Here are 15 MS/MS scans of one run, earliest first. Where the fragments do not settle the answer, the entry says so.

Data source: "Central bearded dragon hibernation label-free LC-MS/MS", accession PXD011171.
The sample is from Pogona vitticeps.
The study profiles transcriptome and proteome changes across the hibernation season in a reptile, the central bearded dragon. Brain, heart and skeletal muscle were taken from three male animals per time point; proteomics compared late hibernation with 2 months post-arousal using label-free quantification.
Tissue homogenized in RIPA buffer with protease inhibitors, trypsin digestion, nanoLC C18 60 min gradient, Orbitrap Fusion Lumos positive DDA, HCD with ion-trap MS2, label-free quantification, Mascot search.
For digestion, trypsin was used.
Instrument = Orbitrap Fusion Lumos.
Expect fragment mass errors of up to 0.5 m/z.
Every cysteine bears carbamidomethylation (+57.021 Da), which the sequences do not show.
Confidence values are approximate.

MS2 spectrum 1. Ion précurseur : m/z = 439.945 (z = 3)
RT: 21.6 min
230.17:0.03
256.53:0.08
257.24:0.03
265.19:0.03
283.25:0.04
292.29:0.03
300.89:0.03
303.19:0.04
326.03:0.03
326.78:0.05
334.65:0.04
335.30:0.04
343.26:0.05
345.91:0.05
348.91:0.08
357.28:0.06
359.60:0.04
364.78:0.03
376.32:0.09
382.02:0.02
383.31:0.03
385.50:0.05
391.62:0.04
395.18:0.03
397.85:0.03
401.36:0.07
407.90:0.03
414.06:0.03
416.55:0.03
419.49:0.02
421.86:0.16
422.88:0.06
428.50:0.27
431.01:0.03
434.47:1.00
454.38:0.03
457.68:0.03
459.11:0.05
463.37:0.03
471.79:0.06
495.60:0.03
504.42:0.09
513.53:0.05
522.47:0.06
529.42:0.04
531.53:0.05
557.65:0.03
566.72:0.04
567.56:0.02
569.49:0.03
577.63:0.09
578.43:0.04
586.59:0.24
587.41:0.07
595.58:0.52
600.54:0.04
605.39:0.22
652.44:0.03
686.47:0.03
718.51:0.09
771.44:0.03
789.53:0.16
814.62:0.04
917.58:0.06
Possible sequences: no confident match

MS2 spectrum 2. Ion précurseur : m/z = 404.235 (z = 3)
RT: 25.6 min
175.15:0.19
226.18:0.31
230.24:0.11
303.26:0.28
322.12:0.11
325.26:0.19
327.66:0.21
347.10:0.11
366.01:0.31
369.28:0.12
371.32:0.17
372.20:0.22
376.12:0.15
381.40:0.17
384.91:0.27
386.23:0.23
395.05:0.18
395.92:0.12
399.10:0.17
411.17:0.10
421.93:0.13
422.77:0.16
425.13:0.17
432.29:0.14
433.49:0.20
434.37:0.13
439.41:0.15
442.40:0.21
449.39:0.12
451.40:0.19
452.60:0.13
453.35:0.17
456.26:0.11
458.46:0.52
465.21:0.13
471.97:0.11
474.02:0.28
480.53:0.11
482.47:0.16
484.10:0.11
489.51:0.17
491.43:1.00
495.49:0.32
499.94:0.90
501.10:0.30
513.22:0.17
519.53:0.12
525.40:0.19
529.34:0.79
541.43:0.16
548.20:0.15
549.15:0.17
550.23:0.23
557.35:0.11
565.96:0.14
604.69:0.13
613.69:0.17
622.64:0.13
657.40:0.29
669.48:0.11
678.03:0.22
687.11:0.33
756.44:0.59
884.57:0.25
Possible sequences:
* TKPQVQPEKR (confidence 98%)
Chemical formula: C52H91N17O16
Calculated mass: 1209.6830 Da
Backbone bonds with an ion: 8 of 9
Protein: Ferrochelatase (FECH, A0A6J0SJP8)
Protein's organism: Pogona vitticeps
Order taken from the database: T1-K2
Annotated peaks: 491.43 = y8(2+), 529.34 = y4, 756.44 = y6, 657.40 = y5, 303.26 = y2, 884.57 = y7, 175.15 = y1, 432.29 = y3, 230.24 = b2

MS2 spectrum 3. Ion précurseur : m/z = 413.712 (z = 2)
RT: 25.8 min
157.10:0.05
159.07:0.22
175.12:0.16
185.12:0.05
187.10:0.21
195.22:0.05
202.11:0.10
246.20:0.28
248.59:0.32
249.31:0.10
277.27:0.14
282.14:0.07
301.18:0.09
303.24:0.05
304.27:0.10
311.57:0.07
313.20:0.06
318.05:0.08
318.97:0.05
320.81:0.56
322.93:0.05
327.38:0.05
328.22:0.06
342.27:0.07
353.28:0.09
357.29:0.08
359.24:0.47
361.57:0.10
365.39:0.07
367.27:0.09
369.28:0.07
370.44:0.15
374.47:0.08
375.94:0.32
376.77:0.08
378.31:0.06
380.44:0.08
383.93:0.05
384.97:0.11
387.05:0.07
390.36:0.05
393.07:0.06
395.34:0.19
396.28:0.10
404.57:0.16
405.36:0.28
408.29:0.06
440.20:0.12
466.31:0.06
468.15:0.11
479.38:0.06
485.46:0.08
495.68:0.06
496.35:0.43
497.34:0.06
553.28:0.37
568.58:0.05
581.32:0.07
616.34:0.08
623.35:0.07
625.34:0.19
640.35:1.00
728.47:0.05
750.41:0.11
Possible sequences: no confident match

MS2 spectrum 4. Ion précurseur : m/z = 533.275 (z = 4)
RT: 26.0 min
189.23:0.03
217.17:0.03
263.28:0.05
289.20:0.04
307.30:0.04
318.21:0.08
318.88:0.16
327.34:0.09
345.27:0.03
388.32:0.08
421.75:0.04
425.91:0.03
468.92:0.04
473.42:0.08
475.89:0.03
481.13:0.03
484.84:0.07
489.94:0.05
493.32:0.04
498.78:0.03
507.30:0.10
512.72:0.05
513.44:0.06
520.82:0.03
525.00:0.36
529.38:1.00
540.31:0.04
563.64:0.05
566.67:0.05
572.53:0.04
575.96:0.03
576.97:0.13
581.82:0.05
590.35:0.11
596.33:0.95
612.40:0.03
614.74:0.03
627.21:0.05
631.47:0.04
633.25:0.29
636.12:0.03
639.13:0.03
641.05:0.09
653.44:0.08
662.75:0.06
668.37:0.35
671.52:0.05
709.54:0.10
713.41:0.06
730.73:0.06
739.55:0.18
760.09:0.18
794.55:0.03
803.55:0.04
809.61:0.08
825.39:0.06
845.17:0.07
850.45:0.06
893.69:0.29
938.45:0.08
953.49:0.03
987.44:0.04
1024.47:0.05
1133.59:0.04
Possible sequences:
* KSEPAVTHQKAQGDQHVNR (confidence 99%)
Chemical formula: C88H144N32O30
Calculated mass: 2129.0726 Da
Backbone bonds with an ion: 15 of 18
Protein: Sorbin and SH3 domain-containing protein 2 isoform X1 (SORBS2, A0ABM5GIG9)
Protein's organism: Pogona vitticeps
Order taken from the database: S2-E3, G13-D14, N18-R19
Annotated peaks: 596.33 = y16(3+), 525.00 = y4, 668.37 = y18(3+), 893.69 = y16(2+), 633.25 = y17-H2O(3+), 739.55 = b14(2+), 760.09 = y13(2+), 576.97 = y10(2+), 709.54 = y12(2+), 507.30 = y4-H2O or y13(3+), 641.05 = y11(2+), 653.44 = y5, 809.61 = y14(2+), 388.32 = y3, 845.17 = y15(2+), 850.45 = b8, 513.44 = b5, 825.39 = y7, 713.41 = b7, 1024.47 = y9, 489.94 = b9(2+), 803.55 = b15(2+), 289.20 = y2, 345.27 = b3, 612.40 = b6, 953.49 = y8

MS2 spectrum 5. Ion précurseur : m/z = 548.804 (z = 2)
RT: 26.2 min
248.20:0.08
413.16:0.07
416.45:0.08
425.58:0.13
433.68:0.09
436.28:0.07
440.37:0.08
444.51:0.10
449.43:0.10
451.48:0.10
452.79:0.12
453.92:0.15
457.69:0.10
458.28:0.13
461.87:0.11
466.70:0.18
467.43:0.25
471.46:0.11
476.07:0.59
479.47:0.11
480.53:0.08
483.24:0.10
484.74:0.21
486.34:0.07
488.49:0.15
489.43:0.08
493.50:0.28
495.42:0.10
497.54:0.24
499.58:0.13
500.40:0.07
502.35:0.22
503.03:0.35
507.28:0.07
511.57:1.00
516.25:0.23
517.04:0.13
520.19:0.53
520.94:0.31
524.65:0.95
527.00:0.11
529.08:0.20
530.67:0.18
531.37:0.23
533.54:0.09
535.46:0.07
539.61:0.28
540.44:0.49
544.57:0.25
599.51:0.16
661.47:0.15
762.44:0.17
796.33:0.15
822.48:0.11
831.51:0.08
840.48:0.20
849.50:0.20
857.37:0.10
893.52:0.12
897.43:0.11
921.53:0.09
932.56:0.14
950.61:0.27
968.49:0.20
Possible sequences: none found

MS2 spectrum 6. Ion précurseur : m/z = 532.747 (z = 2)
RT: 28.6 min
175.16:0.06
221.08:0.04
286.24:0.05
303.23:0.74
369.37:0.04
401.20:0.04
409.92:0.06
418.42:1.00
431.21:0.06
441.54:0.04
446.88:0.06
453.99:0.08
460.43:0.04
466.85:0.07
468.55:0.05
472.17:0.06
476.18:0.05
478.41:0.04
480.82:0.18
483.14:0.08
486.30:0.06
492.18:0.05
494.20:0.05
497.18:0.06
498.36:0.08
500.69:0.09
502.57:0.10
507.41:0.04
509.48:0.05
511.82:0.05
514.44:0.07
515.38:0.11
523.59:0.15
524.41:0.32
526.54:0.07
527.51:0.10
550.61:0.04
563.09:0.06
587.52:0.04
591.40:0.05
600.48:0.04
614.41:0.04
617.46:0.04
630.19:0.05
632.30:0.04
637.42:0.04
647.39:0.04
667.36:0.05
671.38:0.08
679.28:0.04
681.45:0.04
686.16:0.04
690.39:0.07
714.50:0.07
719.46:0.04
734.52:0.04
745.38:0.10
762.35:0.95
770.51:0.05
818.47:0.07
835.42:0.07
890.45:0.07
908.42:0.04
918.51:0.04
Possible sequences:
* NDFRNDQR (confidence 75%)
* something else (confidence 25%)
Annotated peaks: 418.42 = y6(2+) or y3, 762.35 = b6, 303.23 = y2, 523.59 = precursor-H2O(2+), 515.38 = b4-H2O or y4-NH3, 745.38 = b6-NH3, 671.38 = y5-NH3, 835.42 = y6, 890.45 = b7, 818.47 = y6-NH3, 175.16 = y1, 401.20 = y3-NH3, 647.39 = b5

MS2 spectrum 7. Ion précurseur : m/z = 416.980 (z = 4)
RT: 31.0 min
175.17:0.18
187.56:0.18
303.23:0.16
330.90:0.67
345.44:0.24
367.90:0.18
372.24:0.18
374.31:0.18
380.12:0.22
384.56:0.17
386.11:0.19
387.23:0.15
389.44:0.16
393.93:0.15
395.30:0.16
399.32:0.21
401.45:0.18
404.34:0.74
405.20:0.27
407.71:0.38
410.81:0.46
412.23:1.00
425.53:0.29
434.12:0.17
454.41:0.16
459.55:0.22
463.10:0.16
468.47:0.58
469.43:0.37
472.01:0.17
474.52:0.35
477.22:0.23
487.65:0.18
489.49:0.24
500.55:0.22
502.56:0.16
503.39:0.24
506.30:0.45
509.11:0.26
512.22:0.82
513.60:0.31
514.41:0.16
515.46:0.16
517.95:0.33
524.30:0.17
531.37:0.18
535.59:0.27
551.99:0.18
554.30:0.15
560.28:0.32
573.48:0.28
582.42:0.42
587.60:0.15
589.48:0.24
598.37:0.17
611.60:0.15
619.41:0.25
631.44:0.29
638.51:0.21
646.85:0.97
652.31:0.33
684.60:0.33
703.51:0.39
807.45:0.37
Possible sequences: no peptide assigned

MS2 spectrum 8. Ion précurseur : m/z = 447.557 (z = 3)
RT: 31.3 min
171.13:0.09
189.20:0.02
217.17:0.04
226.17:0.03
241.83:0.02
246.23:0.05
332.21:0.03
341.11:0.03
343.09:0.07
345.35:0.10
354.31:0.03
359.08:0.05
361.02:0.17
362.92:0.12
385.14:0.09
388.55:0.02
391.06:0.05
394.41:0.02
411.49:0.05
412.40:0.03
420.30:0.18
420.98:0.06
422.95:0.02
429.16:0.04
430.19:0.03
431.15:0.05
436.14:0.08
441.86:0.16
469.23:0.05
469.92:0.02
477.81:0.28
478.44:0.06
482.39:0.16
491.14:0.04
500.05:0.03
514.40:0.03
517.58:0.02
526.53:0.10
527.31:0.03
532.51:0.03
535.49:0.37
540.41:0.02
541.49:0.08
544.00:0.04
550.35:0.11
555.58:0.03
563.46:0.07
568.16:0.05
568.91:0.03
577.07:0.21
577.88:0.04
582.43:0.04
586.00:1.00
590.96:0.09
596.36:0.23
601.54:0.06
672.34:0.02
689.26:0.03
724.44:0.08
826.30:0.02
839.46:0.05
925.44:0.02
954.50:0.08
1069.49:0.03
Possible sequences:
* DTPARLADNDPR (confidence 55%)
* something else (confidence 45%)
Annotated peaks: 535.49 = b10(2+), 477.81 = b9(2+), 441.86 = precursor-H2O(3+), 526.53 = b10-H2O(2+), 385.14 = b4, 541.49 = b5, 954.50 = b9, 420.98 = b8(2+), 217.17 = b2, 514.40 = y9(2+), 1069.49 = b10, 189.20 = a2

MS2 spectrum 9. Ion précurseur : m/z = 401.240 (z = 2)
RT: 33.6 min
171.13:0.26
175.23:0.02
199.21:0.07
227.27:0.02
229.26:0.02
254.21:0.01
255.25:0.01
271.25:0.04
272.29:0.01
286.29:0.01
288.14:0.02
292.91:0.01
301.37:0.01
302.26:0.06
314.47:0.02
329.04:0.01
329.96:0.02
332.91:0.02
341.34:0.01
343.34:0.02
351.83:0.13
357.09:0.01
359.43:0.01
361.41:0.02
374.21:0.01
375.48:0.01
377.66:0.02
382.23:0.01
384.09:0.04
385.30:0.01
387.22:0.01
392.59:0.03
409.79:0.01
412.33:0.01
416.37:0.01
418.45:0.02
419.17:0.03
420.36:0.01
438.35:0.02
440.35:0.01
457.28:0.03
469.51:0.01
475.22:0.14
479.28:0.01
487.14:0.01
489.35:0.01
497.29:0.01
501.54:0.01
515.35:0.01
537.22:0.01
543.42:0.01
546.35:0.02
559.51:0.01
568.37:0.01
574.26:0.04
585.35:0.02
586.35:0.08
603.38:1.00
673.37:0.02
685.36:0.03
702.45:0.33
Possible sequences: none found

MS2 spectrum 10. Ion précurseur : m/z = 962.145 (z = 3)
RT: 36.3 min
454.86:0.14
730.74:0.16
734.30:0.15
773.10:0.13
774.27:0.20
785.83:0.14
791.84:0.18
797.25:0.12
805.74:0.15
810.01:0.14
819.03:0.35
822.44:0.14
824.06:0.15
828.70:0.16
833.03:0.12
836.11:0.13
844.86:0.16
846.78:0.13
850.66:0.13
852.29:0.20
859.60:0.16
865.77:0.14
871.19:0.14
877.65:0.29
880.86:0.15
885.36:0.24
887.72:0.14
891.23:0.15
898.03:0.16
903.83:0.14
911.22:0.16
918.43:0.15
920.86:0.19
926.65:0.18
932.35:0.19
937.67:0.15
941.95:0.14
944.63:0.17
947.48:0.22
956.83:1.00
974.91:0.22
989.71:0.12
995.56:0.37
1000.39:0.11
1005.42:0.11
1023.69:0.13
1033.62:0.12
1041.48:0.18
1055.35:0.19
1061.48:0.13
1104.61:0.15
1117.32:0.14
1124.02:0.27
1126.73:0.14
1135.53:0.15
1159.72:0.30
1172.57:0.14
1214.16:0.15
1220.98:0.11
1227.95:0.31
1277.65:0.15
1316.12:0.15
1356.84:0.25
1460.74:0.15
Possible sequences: no reliable match

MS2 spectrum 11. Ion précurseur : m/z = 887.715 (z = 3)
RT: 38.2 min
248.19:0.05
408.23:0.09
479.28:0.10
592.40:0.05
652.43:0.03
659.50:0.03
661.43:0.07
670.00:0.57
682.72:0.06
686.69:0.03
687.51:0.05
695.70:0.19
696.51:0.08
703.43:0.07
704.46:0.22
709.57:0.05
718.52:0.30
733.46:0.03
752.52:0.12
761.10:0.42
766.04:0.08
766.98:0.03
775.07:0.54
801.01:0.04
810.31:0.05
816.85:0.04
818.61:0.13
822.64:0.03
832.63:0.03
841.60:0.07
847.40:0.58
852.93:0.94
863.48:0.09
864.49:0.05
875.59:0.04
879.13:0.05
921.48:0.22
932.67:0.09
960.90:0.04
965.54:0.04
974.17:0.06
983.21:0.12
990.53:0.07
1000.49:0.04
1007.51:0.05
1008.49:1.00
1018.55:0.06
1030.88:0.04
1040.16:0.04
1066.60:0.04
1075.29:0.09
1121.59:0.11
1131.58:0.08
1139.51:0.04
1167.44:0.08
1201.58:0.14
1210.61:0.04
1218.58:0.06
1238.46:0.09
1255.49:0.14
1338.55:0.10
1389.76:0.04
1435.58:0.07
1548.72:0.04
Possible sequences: unknown

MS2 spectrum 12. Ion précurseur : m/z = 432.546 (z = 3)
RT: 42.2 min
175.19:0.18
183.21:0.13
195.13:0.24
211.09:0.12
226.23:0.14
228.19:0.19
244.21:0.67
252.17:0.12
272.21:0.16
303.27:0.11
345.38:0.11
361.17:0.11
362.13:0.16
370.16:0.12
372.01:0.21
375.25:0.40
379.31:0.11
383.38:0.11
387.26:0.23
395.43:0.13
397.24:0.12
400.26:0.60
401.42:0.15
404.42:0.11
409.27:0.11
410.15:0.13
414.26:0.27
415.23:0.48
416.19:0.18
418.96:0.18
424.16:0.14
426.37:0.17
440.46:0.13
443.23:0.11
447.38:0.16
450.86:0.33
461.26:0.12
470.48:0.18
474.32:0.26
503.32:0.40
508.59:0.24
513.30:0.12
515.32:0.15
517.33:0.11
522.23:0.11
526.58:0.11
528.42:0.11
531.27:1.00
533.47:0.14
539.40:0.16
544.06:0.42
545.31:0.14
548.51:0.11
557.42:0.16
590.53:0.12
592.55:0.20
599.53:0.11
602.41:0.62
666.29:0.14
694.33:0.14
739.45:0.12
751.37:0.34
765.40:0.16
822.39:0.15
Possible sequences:
* NREMYGAVMPK (confidence 98%)
Chemical formula: C55H90N16O16S2
Calculated mass: 1294.6162 Da
Backbone bonds with an ion: 7 of 10
Protein: OCIA domain-containing protein 1 (OCIAD1, A0ABM5GI98)
Protein's organism: Pogona vitticeps
Order taken from the database: N1-E3, P10-K11
Annotated peaks: 531.27 = b4, 244.21 = y2, 602.41 = y6, 400.26 = b3, 375.25 = y3, 503.32 = a4, 751.37 = b6, 474.32 = y4, 765.40 = y7, 401.42 = b3 iso1, 822.39 = b7, 226.23 = y2-H2O, 545.31 = y5, 694.33 = b5, 461.26 = b8(2+), 513.30 = y9(2+) or b4-H2O, 383.38 = y7(2+)

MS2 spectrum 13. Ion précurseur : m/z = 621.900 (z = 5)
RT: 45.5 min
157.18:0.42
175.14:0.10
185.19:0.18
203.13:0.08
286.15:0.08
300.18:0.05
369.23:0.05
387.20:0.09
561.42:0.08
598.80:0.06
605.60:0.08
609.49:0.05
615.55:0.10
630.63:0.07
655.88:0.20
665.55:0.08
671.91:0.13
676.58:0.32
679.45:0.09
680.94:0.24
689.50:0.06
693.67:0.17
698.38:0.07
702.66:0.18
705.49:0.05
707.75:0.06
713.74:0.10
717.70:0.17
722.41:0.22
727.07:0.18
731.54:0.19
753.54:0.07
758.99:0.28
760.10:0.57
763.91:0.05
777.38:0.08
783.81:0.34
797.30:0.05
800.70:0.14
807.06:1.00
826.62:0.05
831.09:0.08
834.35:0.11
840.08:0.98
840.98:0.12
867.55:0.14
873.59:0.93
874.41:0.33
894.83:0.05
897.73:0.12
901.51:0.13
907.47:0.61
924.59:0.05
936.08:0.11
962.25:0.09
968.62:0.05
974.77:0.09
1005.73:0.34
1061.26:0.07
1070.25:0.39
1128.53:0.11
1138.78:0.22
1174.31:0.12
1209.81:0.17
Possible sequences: no confident match

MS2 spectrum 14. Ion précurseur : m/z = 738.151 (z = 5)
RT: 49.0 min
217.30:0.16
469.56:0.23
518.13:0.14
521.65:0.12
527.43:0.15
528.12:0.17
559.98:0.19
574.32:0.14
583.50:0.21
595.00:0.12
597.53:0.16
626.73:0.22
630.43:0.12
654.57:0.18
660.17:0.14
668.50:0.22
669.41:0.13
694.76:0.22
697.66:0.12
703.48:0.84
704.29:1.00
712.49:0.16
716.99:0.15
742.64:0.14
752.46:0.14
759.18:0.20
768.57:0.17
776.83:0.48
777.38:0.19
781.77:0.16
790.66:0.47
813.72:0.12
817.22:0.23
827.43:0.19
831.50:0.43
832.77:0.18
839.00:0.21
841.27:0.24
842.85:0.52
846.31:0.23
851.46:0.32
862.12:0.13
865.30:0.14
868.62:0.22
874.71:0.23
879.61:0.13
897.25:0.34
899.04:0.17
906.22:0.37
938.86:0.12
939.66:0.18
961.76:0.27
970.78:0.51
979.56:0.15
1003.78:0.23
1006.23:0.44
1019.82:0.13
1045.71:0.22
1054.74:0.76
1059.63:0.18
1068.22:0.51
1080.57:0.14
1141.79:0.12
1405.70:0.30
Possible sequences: unknown

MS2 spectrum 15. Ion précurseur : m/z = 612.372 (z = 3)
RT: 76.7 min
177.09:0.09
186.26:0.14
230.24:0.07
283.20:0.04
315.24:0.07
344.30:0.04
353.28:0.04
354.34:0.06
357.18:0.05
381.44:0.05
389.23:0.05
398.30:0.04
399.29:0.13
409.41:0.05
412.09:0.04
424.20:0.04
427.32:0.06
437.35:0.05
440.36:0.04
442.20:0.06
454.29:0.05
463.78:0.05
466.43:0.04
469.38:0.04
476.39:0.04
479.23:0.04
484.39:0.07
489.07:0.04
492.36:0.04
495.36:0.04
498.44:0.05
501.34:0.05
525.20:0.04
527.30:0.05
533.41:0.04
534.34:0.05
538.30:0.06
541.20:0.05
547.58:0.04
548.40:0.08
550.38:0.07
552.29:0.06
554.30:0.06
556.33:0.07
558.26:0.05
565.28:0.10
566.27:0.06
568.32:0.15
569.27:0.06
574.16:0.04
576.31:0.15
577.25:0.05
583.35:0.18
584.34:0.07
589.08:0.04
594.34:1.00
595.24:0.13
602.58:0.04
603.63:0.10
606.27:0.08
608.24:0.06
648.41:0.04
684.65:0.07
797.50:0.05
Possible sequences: unidentified